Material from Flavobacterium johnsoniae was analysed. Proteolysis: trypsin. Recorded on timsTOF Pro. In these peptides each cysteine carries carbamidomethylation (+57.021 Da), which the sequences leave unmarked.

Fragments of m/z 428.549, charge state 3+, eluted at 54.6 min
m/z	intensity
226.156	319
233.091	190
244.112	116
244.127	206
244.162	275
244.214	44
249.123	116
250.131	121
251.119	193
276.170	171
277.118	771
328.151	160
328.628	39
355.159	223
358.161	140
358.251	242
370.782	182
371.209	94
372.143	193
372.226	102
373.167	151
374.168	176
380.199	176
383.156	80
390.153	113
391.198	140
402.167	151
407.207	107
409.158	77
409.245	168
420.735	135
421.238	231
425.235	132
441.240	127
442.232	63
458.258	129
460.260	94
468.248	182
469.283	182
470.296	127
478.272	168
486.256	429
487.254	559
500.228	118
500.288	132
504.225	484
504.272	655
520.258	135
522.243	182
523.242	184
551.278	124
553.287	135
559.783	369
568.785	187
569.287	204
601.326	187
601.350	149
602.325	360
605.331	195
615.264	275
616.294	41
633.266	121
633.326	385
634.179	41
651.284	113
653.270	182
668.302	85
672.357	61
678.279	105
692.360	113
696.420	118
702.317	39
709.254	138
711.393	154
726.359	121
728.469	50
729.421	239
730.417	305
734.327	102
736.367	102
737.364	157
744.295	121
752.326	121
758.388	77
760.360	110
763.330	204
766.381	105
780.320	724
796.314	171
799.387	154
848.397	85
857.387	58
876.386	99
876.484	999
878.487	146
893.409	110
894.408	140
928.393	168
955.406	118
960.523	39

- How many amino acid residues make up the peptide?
  Residue count: 10.

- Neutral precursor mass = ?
  1282.625 Da; that is (m/z − 1.00728) times 3.

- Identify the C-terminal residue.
  Lysine, i.e. K.

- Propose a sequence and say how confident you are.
  FEMFKDEIPK
Confidence: 99%

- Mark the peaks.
  226.156 y2-H2O | 244.162 y2 | 249.123 a2 | 277.118 b2 | 358.161 internal DEI | 390.153 b3-H2O | 391.198 internal FKD | 486.256 internal KDEI | 504.272 y8++ | 522.243 internal MFKD | 559.783 y9-H2O++ | 568.785 y9++ | 569.287 y9++ isotope | 601.326 y5 | 711.393 y6-H2O | 729.421 y6 | 876.484 y7